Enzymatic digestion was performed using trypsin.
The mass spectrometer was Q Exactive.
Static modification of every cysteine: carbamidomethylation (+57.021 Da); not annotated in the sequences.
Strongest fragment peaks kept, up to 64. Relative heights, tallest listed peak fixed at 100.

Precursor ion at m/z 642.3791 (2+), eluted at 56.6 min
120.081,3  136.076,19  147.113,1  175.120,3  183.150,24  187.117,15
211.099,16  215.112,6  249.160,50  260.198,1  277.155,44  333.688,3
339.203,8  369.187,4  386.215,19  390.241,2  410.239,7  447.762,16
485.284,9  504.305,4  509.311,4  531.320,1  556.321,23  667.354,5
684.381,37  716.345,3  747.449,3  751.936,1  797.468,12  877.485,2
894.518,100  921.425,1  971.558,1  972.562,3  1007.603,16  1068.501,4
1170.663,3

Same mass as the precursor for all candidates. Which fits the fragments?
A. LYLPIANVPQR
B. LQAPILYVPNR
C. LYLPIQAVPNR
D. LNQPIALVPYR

LYLPIQAVPNR (C).

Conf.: confident
Peak annotations:
  894.518 y8
  249.160 a2
  277.155 b2
  684.381 y6
  556.321 y5
  136.076 immonium Y
  386.215 y3
  447.762 y8^2
  1007.603 y9
  797.468 y7
  485.284 y4
  339.203 internal PIQ
  410.239 internal PIQA
  667.354 y6-17
  369.187 y3-17
  504.305 y9^2
  509.311 internal PIQAV
  175.120 y1
  1170.663 y10
  877.485 y8-17
  390.241 b3